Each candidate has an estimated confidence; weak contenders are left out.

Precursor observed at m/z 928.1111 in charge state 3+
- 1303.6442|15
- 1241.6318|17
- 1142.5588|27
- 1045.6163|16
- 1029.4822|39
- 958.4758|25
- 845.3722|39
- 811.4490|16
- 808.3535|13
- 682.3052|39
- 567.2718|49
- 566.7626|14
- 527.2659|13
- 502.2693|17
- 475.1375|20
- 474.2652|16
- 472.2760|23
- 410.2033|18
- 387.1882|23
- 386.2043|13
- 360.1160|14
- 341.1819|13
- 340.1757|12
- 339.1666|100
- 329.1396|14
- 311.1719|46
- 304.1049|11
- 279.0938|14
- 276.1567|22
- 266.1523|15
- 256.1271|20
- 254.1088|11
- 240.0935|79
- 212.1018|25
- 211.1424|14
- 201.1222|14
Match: (-17.03)-QQVAPM(+15.99)DDETGKELVLALYDYQEK, 0.90
Modifications: cyclisation to pyroglutamate on the N-terminus and oxidation on M6
Error: +2.1 ppm
Intensity explained: 61%
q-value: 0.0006
Source protein: Spectrin alpha chain, non-erythrocytic 1 (Sptan1, P16546)
Taxon: Mus musculus
Neutral mass: 2781.311 Da
Labelled peaks:
  276.1567 y2
  567.2718 y4
  682.3052 y5
  845.3722 y6
  1029.4822 y8
  1142.5588 y9
  1241.6318 y10
  240.0935 b2
  339.1666 b3
  410.2033 b4
  386.2043 y3-H2O
  387.1882 y3-NH3
  212.1018 a2
  311.1719 a3

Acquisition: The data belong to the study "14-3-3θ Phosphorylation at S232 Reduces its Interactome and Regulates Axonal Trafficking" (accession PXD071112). The sample was taken from Mus musculus. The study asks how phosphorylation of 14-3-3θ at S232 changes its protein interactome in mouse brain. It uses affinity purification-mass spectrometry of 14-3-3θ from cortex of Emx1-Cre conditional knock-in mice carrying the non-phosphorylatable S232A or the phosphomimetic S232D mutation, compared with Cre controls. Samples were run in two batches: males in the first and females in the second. Cortex lysed in 0.5% NP-40 buffer, anti-14-3-3θ immunoprecipitation on Dynabeads, SDS-PAGE lane cut into three molecular mass fractions, in-gel trypsin digestion, nanoLC-MS/MS on an Orbitrap Velos Pro, SEQUEST search. Sample details: material: cerebral cortex; genotype: Cre control; sex: female; time: 3 months of age; extract: anti-14-3-3θ immunoprecipitation. Digested with trypsin. Fragment spectra were generated by HCD and measured on LTQ Orbitrap Velos.